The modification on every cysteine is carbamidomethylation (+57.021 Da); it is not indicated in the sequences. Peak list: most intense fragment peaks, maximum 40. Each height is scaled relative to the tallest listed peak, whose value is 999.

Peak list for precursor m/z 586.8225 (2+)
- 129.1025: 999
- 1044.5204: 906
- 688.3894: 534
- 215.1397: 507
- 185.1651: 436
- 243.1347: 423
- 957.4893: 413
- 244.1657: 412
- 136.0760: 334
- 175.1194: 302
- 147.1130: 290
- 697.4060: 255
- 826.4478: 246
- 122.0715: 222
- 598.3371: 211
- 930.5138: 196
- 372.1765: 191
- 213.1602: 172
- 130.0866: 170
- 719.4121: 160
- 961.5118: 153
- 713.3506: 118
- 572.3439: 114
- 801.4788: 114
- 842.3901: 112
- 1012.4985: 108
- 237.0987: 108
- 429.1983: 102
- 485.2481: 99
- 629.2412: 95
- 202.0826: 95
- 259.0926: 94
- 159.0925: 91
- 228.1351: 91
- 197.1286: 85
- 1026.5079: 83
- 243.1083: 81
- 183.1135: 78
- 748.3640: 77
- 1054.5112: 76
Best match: LEELPTETLK
Probability correct: 0.90
Chemical formula: C52H89N11O19
Theoretical neutral mass: 1171.6336 Da
Mass error: -2.7 ppm
Matched intensity: 38%
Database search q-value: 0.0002
Source protein: Immunoglobulin-binding protein 1 (101741766, A0A8R1WH03)
Position in protein: 71-80
Species: Bombyx mori
Stretches of unproven order: L1-E2, P5-L9
Marked peaks: 129.1025 -> y1-H2O, 130.0866 -> y1-NH3, 147.1130 -> y1, 215.1397 -> a2, 243.1347 -> b2, 372.1765 -> b3, 429.1983 -> int(PTET), 688.3894 -> y6, 801.4788 -> y7, 930.5138 -> y8

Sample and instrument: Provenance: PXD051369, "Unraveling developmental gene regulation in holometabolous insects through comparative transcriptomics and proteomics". Organism(s): Bombyx mori. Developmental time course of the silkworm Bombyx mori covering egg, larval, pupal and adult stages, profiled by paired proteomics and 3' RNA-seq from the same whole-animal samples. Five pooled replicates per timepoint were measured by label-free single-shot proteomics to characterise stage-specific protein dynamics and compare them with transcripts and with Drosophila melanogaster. Sample conditions: material: whole animal; time: egg, freshly laid (white); stage: egg. The protease used was trypsin. Peptides were fragmented with HCD and the spectra were recorded on Orbitrap Exploris 480.